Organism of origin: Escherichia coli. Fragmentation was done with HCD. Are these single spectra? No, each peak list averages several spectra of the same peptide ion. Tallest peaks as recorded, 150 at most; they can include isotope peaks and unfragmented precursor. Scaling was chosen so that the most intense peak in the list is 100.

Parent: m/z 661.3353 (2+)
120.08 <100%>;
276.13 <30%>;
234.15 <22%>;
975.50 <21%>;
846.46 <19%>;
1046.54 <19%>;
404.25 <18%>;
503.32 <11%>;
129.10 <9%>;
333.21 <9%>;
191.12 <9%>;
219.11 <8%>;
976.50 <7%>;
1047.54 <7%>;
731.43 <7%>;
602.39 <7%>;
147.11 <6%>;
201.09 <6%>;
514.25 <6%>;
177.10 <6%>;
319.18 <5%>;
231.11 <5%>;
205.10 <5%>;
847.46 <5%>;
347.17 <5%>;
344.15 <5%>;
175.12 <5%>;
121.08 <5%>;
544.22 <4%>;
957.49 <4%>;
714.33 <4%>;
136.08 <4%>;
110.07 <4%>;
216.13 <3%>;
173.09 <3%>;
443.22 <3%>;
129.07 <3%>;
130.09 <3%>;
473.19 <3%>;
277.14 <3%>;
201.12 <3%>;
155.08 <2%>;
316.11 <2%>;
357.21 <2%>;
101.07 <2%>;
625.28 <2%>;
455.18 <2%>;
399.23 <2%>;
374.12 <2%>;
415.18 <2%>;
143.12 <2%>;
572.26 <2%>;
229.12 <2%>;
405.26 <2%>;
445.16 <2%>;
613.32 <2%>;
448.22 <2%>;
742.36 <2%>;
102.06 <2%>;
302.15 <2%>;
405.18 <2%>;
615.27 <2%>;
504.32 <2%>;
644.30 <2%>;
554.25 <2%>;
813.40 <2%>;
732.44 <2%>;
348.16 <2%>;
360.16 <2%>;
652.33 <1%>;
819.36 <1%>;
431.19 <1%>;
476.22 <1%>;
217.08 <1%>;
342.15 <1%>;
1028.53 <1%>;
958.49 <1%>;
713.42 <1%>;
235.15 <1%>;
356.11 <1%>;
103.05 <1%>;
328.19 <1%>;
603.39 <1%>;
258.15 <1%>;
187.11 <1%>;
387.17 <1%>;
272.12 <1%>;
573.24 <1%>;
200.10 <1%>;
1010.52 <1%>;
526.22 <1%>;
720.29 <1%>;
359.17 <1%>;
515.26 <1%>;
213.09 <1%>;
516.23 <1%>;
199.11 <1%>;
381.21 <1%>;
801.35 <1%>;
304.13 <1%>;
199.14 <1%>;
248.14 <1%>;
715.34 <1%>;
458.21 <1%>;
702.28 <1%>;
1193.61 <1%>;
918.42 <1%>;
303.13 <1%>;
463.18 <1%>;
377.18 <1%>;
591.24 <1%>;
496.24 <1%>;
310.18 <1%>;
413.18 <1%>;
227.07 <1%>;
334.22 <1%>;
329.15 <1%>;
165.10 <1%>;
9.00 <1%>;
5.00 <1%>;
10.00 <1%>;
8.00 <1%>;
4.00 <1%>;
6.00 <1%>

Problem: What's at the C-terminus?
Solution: K, that is, lysine.

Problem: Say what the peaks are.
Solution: y1 +K 147.11, y2 +S 234.15, y3 +V 333.21, y4 +A 404.25, y5 +V 503.32, y6 +V 602.39, y7 +E 731.43, y8 +D 846.46, y9 +E 975.50, y10 +A 1046.54, y11 +F 1193.61, b2 +AG 129.07, b3 +F 276.13, b4 +A 347.17, b5 +E 476.22, b6 +D 591.24, b7 +E 720.29, b8 +V 819.36, b9 +V 918.42, y1-H2O 129.10, y1-NH3 130.09, y2-H2O 216.13, y7-H2O 713.42, y7-H2O 2+ 357.21, y9-H2O 957.49, y10-H2O 1028.53, b5-H2O 458.21, b6-H2O 573.24, b7-H2O 702.28, a2 101.07, a3 248.14, a4 319.18, a5 448.22, precursor-H2O 2+ 652.33, int AE-CO 173.09, int GF-CO 177.10, int VS 187.11, int FA-CO 191.12, int VV 199.14, int AE 201.09, int EV-CO 201.12, int GF 205.10, int FA 219.11, int EV 229.12, int AVS 258.15, int EVV-H2O 310.18, int AED 316.11, int EVV 328.19, int DEV 344.15, int FAE 348.16, int EDE-H2O 356.11, int EDE 374.12, int EVVA 399.23, int GFAE 405.18, int DEVV 443.22, int AEDE 445.16, int FAED 463.18, int EDEV 473.19, E immonium 102.06, F immonium 120.08, F immonium isotope 121.08, y2 isotope 235.15, b3 isotope 277.14, y3 isotope 334.22, y4 isotope 405.26, y5 isotope 504.32, y6 isotope 603.39, y7 isotope 732.44, y8 isotope 847.46, y9-H2O isotope 958.49, y9 isotope 976.50, y10 isotope 1047.54

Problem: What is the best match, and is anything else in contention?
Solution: AGFAEDEVVAVSK [confident]